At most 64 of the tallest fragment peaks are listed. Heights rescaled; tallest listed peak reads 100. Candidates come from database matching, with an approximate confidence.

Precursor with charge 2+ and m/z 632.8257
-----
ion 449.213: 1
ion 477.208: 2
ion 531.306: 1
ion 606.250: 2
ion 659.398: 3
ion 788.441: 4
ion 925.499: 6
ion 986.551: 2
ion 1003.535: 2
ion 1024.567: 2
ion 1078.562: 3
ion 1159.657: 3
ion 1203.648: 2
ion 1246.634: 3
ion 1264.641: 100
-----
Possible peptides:
- [-17.0265]-QEVHEKLRGW - 99%
Modifications: cyclisation to pyroglutamate on the N-terminus
Molecular formula: C57H85N17O16
Precursor mass error: +0.7 ppm
Matched intensity: 91%
Bonds covered: 6 of 9
Source protein: Triosephosphate isomerase (TPI1, P60174)
Protein positions: 183-192
Protein's organism: Homo sapiens
Measured neutral mass: 1263.637 Da
Matched peaks: 449.21 a4 | 477.21 b4 | 531.31 y4 | 606.25 b5 | 659.40 y5 | 788.44 y6 | 925.50 y7 | 1003.54 b8 | 1024.57 y8 | 1264.64 p

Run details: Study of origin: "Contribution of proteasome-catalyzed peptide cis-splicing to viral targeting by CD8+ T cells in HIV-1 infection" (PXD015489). The biological material was derived from Homo sapiens. Sample details: strain: C8166; material: T cell line cells; treatment: uninfected; extract: HLA class I-bound peptides (W6/32 immunoprecipitation). Sample preparation did not include digestion with a protease. MS used: Orbitrap Fusion Lumos.